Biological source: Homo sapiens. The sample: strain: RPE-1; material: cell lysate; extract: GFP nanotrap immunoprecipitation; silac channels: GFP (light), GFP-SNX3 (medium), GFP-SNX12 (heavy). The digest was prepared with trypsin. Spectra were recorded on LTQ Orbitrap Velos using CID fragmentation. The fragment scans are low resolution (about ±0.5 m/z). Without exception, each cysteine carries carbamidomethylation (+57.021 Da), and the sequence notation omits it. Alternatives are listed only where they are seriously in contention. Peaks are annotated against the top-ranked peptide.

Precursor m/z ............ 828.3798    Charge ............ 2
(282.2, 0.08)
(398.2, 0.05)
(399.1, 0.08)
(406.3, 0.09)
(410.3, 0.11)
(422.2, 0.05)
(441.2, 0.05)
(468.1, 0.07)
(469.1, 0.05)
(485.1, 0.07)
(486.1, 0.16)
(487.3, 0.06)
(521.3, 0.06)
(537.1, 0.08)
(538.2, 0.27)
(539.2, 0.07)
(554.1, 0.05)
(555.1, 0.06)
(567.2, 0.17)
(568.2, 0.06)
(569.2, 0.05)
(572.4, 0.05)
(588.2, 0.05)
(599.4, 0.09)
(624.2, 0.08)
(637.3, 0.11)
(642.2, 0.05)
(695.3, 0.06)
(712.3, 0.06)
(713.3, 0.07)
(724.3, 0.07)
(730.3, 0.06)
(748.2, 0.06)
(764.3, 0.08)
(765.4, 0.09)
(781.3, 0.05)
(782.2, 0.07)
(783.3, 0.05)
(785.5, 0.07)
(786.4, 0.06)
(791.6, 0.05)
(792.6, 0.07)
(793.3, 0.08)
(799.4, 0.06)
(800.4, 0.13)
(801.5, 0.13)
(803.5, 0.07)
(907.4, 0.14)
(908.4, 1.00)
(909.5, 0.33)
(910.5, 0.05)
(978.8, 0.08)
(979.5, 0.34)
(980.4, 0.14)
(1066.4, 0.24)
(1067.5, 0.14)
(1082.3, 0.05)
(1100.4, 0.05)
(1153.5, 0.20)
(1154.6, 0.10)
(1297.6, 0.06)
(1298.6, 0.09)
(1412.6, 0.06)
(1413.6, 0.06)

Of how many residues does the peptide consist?
Peptide length = 17 residues.

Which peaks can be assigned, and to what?
282.2,y2
410.3,y4
538.2,y5
637.3,y6
724.3,y7
908.4,y9
979.5,y10
1066.4,y11
1153.5,y12
1297.6,y14
1412.6,y15
764.3,y16(2+)
748.2,b8
803.5,y8-H2O
398.2,b4-H2O
399.1,b4-NH3
485.1,b5-H2O
486.1,b5-NH3
730.3,b8-H2O
1100.4,b12-H2O
487.3,b5-NH3 M+1
539.2,y5 M+1
909.5,y9 M+1
980.4,y10 M+1
1067.5,y11 M+1
1154.6,y12 M+1

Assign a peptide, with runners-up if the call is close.
QDDGSSSASPSVQGAPR(+10) (confidence 99%)

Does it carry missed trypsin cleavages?
No, none.

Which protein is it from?
WAS protein family homolog 6 (WASH6P, Q9NQA3), residues 319 to 335.

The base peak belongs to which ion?
The annotation at m/z 908.4 is y9, which stands for the last 9 residues (SPSVQGAPR), charge 1+.

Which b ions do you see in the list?
b8.